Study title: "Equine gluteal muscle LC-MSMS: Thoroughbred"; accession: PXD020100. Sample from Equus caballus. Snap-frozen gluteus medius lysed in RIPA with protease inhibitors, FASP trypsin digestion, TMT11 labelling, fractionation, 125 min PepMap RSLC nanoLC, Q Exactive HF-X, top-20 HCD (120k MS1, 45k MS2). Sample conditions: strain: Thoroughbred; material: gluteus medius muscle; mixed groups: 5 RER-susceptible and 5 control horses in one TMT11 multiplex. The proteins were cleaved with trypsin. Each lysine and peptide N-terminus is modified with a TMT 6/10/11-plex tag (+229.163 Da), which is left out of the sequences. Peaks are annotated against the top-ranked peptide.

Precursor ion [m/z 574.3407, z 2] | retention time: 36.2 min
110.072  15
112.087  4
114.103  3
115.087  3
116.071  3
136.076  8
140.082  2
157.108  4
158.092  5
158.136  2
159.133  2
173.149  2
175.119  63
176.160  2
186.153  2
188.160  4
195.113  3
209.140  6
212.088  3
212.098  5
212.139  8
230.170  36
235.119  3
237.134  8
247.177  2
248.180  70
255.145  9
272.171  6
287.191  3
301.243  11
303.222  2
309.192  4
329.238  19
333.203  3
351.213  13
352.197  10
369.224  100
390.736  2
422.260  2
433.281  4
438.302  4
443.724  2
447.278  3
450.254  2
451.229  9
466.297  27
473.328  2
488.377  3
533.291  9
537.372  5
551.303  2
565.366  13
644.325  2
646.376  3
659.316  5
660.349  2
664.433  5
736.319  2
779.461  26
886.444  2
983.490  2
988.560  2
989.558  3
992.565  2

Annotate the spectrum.
175.119 y1 +R, 272.171 y2 +P, 369.224 y3 +P, 329.238 b1 +V, 466.297 b2 +H, 565.366 b3 +V, 664.433 b4 +V, 779.461 b5 +D, 157.108 y1-H2O, 158.092 y1-NH3, 255.145 y2-NH3, 351.213 y3-H2O, 352.197 y3-NH3, 301.243 a1, 438.302 a2, 537.372 a3, 195.113 int. PP, 209.140 int. HV-CO, 237.134 int. HV, 451.229 int. HVVD, 110.072 imm(H), 112.087 imm(R-NH3), 230.170 cleaved tag

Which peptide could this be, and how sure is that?
VHVVDPPR
Chance of being right: 99%

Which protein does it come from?
Myosin-binding protein C, slow-type (MYBPC1, A0A3Q2L3W6), residues 553 to 560.

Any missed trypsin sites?
Missed sites: 0.

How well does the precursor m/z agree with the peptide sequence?
Using the theoretical m/z of 574.3429, one obtains an error of -3.8 ppm.

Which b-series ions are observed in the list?
b1, b2, b3, b4 and b5.